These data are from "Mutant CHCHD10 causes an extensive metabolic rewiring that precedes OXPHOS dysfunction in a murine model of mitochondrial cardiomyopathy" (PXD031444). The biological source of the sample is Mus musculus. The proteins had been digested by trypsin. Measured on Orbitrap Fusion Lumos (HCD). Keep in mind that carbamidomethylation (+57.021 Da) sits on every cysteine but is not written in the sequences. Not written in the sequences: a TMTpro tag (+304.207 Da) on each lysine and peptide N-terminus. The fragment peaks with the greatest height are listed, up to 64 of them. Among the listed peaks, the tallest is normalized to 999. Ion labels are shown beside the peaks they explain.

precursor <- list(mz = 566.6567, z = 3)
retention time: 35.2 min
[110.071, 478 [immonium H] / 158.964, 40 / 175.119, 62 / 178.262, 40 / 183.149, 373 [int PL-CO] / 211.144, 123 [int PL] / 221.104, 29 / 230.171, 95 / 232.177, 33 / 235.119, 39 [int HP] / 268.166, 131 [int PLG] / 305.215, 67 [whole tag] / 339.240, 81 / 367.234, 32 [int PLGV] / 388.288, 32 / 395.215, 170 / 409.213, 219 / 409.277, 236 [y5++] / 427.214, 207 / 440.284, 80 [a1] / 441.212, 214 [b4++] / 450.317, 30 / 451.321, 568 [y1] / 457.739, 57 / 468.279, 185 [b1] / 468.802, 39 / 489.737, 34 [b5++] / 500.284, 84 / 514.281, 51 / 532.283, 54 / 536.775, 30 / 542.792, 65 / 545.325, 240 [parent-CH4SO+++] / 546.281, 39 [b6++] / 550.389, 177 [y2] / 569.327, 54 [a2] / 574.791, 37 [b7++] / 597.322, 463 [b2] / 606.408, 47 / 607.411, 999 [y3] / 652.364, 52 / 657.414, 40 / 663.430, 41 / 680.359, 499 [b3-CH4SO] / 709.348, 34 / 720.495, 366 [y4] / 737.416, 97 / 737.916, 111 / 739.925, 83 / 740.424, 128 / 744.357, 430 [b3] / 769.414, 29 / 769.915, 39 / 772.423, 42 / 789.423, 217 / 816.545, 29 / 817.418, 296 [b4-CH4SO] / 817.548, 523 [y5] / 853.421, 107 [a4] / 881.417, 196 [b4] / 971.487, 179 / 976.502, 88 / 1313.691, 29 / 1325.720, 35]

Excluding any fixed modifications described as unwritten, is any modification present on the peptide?
Yes, it bears oxidation on M3.

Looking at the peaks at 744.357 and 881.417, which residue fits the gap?
The step is 137.060; histidine (H) has residue mass 137.059 and matches it.

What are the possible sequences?
- YEM(+15.99)HPLGVK (99%)

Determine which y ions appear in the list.
y1, y2, y3, y4 and y5.

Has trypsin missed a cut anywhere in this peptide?
No missed sites.